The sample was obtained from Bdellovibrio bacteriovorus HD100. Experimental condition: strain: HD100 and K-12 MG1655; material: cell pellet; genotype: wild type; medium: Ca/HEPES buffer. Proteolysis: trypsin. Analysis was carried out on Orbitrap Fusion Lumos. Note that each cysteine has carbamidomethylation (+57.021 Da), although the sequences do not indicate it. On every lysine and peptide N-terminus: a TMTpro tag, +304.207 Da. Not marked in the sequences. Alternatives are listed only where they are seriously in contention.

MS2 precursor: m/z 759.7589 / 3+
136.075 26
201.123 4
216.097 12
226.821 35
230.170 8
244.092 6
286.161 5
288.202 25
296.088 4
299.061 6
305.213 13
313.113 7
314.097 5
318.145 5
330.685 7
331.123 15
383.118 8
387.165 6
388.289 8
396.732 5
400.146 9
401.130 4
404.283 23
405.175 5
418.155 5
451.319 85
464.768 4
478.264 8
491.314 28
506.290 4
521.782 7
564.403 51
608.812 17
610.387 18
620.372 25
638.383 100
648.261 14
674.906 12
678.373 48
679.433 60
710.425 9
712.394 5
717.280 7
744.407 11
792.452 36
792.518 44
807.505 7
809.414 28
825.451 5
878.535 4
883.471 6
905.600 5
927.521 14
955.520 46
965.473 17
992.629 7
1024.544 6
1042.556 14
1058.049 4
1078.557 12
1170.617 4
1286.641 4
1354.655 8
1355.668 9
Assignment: VSFPGYSQDSILDLK
Estimated confidence: 99%
Modified residues: only the fixed ones
Formula: C92[13C]14H167N19[15N]4O31
Theoretical neutral mass: 2276.2549 Da
Intensity explained: 66%
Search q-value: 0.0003
Peak annotations: Imm-Y = 136.08, int. SI = 201.12, int. SQ = 216.10, int. QD = 244.09, whole tag = 305.21, int. SQD-H2O = 313.11, int. PGY = 318.15, int. SQD = 331.12, b1 = 404.28, int. PGYS = 405.18, int. SQDS = 418.16, y1 = 451.32, b2 = 491.31, y2 = 564.40, a3 = 610.39, b3-H2O = 620.37, b3 = 638.38, int. PGYSQD = 648.26, y3 = 679.43, b5 = 792.45, y4 = 792.52, y5 = 905.60, a6 = 927.52, b6 = 955.52, y6 = 992.63, b7-H2O = 1024.54, b7 = 1042.56, b8 = 1170.62, b10-H2O = 1354.66, b10-H2O iso1 = 1355.67